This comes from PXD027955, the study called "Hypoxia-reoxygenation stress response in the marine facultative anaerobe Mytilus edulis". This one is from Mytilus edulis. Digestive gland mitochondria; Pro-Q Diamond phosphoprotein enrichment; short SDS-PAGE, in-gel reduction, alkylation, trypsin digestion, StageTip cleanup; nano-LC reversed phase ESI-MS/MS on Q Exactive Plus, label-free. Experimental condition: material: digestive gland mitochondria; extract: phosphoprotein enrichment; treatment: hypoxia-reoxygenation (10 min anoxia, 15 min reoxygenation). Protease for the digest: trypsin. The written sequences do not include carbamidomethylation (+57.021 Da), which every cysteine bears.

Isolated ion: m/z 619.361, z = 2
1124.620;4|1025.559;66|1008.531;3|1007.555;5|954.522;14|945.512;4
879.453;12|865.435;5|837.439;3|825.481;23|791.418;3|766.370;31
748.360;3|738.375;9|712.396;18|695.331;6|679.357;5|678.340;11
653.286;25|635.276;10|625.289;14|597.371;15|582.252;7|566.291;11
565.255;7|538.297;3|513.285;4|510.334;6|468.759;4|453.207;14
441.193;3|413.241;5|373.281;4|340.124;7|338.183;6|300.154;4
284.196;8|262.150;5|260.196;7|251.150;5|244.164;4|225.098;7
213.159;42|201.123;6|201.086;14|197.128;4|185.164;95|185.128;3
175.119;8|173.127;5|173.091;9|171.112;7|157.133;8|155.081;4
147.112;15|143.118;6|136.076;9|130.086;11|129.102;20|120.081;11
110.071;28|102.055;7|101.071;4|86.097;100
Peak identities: y1+ +K (147.112), y2+ +L (260.196), y3+ +I (373.281), y4+ +H (510.334), y5+ +S (597.371), y6+ +D (712.396), y7+ +L (825.481), y8+ +E (954.522), y9+ +A (1025.559), y9++ (513.285), y10+ +V (1124.620), b2+ +LV (213.159), b3+ +A (284.196), b4+ +E (413.241), b8+ (865.435), y1-H2O+ (129.102), y1-NH3+ (130.086), y8-H2O++ (468.759), y9-H2O+ (1007.555), y9-NH3+ (1008.531), a2+ (185.164), a8+ (837.439), internal VA-CO (143.118), internal VA (171.112), internal AE-CO (173.091), internal AE (201.086), internal SH (225.098), internal HI (251.150), internal VAE (300.154), internal SHI (338.183), internal DSH (340.124), internal LDSH (453.207), L/I immonium (86.097), E immonium (102.055), H immonium (110.071)
ID: LVAELDSHILK
Est. probability: 99%
Backbone bonds with an ion: 10 of 10